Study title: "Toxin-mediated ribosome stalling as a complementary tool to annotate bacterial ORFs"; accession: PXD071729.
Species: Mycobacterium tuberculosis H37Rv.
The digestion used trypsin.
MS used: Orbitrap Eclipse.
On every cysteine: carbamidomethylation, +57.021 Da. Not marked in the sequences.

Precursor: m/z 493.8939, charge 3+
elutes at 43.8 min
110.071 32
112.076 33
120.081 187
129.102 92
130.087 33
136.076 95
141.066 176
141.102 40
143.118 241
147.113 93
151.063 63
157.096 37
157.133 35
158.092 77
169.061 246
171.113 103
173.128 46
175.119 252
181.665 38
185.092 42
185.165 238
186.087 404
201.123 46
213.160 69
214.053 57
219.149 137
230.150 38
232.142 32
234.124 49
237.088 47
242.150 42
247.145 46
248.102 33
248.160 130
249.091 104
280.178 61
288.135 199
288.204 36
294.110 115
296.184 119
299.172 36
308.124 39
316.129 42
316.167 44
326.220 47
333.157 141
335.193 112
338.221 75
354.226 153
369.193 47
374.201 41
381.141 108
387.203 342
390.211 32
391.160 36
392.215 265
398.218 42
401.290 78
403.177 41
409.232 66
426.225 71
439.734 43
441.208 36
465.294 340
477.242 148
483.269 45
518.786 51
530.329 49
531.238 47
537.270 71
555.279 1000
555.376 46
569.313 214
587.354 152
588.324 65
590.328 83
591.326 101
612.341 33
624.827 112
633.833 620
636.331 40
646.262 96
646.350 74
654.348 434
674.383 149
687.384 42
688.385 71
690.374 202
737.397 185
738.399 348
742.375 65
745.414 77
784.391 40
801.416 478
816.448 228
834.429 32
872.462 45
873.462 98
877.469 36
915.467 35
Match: MRDQDCSGELLR (confidence 0.90)
PTMs: only the fixed ones
Matched intensity: 9%
Backbone bonds with an ion: 9 of 11
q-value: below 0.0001
Protein: Medium/long-chain-fatty-acid--CoA ligase FadD8 (fadD8, O06417)
Precursor neutral mass: 1478.660 Da
Residues the ladder does not order: M1-D3
Peaks accounted for: 175.12 y1 | 587.35 y5 | 674.38 y6 | 646.26 b5 | 401.29 y3 | 158.09 y1-NH3 | 530.33 y4 | 531.24 b4 | 403.18 b3 | 288.20 y2 | 834.43 y7
Looks chimeric with: TM(+15.99)FISGASR/2 at m/z 493.24, with 249.09 b2 | 390.21 y4 | 477.24 y5 | 590.33 y6 | 737.40 y7